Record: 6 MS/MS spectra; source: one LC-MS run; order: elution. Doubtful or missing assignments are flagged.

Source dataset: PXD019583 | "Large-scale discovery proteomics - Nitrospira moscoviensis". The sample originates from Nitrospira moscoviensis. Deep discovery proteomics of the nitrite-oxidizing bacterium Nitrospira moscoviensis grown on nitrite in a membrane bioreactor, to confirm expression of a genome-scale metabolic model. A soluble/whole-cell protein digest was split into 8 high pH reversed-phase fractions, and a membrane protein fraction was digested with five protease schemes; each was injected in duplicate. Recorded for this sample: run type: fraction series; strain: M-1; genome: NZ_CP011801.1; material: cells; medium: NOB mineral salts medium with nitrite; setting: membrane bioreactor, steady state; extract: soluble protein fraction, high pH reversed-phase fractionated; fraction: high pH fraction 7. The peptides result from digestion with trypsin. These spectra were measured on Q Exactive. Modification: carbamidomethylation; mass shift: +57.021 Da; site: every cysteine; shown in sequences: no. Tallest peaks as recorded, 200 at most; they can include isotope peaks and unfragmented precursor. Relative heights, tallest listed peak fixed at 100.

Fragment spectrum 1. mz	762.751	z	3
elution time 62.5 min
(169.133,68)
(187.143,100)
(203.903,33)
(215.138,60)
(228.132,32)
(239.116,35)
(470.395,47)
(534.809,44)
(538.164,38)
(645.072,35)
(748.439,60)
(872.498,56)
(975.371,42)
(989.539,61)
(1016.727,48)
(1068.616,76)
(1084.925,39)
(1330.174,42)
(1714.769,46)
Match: TLSPLHVPSGPMPVFAEHLKK with an M+1 precursor
Match confidence: 90%
Formula: C106H169N27O27S | Calculated monoisotopic mass: 2284.2402 Da | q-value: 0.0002 | Taxon: Nitrospira moscoviensis
Labelled peaks: a2+ (187.143); y9+ (1068.616); b10+ (989.539); b2+ (215.138); b7+ (748.439); y7+ (872.498); y9++ (534.809)

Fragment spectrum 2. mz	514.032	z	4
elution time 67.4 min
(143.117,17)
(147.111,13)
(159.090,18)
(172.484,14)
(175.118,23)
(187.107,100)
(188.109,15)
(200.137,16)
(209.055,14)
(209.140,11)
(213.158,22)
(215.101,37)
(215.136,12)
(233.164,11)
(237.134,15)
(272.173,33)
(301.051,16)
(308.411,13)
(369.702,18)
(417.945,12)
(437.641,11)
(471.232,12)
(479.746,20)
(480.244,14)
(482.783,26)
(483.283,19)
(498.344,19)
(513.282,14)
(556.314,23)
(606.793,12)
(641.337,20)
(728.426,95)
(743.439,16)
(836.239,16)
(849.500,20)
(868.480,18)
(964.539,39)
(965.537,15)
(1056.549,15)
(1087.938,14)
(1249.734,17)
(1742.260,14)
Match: HVIYAGLNIIGYGNHLAAR with an M+1 precursor
Match confidence: 80%
Labelled peaks: y1+ (175.118); y9++ (479.746); b6+ (641.337); y7++ (369.702); b2+ (237.134); y9++ 13C (480.244); y9-NH3++ (471.232); a2+ (209.140)

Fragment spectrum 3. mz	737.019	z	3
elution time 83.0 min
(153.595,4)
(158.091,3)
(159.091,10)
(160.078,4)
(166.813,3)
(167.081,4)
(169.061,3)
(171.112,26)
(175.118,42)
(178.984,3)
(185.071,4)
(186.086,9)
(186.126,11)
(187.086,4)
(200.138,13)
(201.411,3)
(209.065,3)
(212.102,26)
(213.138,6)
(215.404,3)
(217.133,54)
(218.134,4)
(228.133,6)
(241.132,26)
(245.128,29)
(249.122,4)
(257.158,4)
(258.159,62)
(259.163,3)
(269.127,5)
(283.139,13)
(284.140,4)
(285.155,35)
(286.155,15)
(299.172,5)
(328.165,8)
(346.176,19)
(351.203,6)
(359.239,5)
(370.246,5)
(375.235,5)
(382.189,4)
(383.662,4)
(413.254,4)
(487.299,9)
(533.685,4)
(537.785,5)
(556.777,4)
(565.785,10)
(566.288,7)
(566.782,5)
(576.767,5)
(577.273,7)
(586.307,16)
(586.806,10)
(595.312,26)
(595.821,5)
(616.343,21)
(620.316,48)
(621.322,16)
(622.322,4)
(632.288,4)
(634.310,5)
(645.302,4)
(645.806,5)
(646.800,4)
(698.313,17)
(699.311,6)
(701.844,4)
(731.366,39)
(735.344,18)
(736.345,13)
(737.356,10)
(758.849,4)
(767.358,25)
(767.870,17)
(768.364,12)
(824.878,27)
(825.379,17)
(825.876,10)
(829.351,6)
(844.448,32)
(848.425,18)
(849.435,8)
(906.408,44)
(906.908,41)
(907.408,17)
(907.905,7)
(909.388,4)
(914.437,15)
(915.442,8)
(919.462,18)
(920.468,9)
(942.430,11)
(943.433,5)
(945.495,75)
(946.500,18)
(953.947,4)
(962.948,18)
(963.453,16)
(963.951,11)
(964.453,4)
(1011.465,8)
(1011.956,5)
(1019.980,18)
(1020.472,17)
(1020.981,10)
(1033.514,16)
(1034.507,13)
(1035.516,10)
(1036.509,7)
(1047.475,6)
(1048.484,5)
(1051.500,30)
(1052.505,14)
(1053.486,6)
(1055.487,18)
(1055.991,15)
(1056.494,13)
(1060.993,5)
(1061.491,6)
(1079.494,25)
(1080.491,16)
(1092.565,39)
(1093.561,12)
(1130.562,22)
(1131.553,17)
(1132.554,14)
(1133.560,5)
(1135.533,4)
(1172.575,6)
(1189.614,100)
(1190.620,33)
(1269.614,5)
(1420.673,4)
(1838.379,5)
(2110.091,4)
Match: VANLYDMIHPNALDNMTVR with a sodium ion in place of a proton (+21.982 Da); the site is not settled
Match confidence: 90%
Taxon: Nitrospira moscoviensis
Labelled peaks: y5+ (620.316); y15++ (906.408); y1+ (175.118); y15++ 13C (906.908); b3+ (285.155); a9+ (1051.500); y4-NH3++ (245.128); y14++ (824.878); b2+ (171.112); b9+ (1079.494); y10+ (1130.562); y18++ (1055.487); y6+ (735.344); y17++ (1019.980); y16++ (962.948); y7+ (848.425); y8+ (919.462); y15++ 13C2 (907.408); b6+ (698.313); y14++ 13C (825.379); y17++ 13C (1020.472); y9+ (1033.514); b9+ 13C (1080.491); y5+ 13C (621.322); y16++ 13C (963.453); a8+ (914.437); y18++ 13C (1055.991); a9+ 13C (1052.505); y6+ 13C (736.345); y18++ 13C2 (1056.494); int(PNA) (283.139); b8+ (942.430); y16++ 13C2 (963.951); y14++ 13C2 (825.876); y10++ (565.785); y17++ 13C2 (1020.981); y8+ 13C (920.468); y7+ 13C (849.435); a8+ 13C (915.442); y17-NH3++ (1011.465); y15++ 13C3 (907.905); y10++ 13C (566.288); b7+ (829.351); b6+ 13C (699.311); b11++ (645.806); int(ANL) (299.172); y3+ (375.235); y11++ (634.310); b8+ 13C (943.433); b16-NH3++ (909.388); y10-H2O++ (556.777); int(MIH) (382.189); y16-H2O++ (953.947); y5+ 13C2 (622.322); y16++ 13C3 (964.453); a3+ (257.158); int(PNA) 13C (284.140); y1-NH3+ (158.091)

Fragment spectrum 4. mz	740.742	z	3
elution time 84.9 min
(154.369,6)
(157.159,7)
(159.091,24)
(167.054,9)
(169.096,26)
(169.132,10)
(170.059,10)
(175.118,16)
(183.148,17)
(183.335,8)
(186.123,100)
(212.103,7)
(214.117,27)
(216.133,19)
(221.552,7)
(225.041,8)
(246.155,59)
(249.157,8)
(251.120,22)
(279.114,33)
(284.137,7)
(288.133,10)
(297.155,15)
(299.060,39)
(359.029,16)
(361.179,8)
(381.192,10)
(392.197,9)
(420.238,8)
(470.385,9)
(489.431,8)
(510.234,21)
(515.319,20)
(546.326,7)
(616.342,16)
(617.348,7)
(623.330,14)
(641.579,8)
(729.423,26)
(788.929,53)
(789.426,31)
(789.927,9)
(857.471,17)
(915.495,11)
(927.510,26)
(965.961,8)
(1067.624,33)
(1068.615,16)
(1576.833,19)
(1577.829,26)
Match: NVTLSKPPWEPIQLAALDAR with an M+1 precursor
Match confidence: 90%
Formula: C101H163N27O29 | Calculated monoisotopic mass: 2218.2110 Da | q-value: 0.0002 | Taxon: Nitrospira moscoviensis
Labelled peaks: a2+ (186.123); y2+ (246.155); y14++ (788.929); y10+ (1067.624); y14++ 13C (789.426); b2+ (214.117); y14+ 13C (1577.829); y7+ (729.423); immonium W (159.091); int(PPWE) (510.234); int(SK) (216.133); y14+ (1576.833); y8+ (857.471); y6+ (616.342); y1+ (175.118); b3-H2O+ (297.155); int(PPW) (381.192); y14++ 13C2 (789.927); y8-H2O++ (420.238); y3+ (361.179); y6+ 13C (617.348); int(PW) (284.137)

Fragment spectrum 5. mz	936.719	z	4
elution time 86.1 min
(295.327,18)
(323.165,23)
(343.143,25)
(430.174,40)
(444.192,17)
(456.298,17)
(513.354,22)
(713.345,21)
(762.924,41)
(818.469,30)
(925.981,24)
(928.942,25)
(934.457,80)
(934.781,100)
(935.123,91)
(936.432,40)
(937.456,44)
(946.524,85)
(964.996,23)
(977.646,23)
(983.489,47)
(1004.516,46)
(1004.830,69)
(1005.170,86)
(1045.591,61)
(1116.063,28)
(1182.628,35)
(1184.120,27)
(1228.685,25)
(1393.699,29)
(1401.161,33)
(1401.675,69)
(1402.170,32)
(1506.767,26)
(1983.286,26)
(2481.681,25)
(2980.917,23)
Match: IASCVTVPLPSSYHTISSDSDGLATHVQAITASSLR with an M+2 precursor
Match confidence: 60%
Labelled peaks: y9+ (946.524); y27+++ (934.457); y10+ (1045.591); y29+++ (1004.516); y15++ (762.924); y27++ (1401.161); y8+ (818.469); y19++ (964.996)

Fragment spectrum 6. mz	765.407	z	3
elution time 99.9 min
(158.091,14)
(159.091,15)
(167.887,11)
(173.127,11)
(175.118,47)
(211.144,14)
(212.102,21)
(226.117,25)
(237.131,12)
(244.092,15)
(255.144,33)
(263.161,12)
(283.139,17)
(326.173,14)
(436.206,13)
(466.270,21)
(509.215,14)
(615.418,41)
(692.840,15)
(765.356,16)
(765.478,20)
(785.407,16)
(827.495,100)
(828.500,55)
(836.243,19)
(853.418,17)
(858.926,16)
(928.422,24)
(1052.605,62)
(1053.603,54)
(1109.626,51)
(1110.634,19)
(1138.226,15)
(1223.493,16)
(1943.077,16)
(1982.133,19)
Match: M[+15.9949]NYGILYGVGVGPGAPDLITLR with an M+2 precursor
Match confidence: 90%
Formula: C104H166N26O30S | Calculated monoisotopic mass: 2291.1984 Da | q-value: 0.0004 | Taxon: Nitrospira moscoviensis
Labelled peaks: y7+ (827.495); y10+ (1052.605); y7+ 13C (828.500); y10+ 13C (1053.603); y11+ (1109.626); y1+ (175.118); y5+ (615.418); int(PGA) (226.117); b8+ (928.422); int(GPG) (212.102); y11+ 13C (1110.634); int(GPGA) (283.139); y1-NH3+ (158.091)